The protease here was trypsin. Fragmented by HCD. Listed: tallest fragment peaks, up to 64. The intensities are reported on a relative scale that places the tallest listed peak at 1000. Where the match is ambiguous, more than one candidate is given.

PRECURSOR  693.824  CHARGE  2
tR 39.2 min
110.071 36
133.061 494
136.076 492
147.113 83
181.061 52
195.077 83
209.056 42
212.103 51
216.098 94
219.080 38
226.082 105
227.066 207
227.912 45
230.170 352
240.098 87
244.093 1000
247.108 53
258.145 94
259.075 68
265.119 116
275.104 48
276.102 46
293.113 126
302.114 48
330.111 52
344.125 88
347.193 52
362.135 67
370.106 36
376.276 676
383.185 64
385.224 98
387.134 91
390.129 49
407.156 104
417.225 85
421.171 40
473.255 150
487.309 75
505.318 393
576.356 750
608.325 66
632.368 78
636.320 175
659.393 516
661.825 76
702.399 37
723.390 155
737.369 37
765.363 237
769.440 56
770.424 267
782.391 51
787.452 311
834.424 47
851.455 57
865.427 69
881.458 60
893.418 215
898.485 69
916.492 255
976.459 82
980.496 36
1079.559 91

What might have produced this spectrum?
DQYEQM[Oxidation]AEK[TMT6plex]
Est. probability: 0.99

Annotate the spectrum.
136.08 = imm Y, 216.10 = a(2), 219.08 = internal M[Oxidation]A, 226.08 = b(2)-H2O, 227.07 = b(2)-NH3, 230.17 = cleaved tag, 244.09 = b(2), 265.12 = internal YE-CO, 275.10 = internal YE-H2O, 276.10 = internal QM[Oxidation], 293.11 = internal YE, 376.28 = y(1), 390.13 = b(3)-NH3, 407.16 = b(3), 417.23 = y(5)-H2O 2+, 421.17 = internal QYE, 487.31 = y(2)-H2O, 505.32 = y(2), 576.36 = y(3), 659.39 = y(4)-CH4SO, 661.83 = precursor-CH4SO 2+, 723.39 = y(4), 787.45 = y(5)-CH4SO, 834.42 = y(5)-NH3, 851.46 = y(5), 916.49 = y(6)-CH4SO, 980.50 = y(6), 1079.56 = y(7)-CH4SO

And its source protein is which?
Keratin, type I cytoskeletal 16 (KRT16, P08779), residues 291 to 299.

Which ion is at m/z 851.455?
Assignment for m/z 851.455: y(5), i.e. the last 5 residues (QMAEK), charge 1+.

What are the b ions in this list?
b2 and b3.

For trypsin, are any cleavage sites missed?
No missed sites.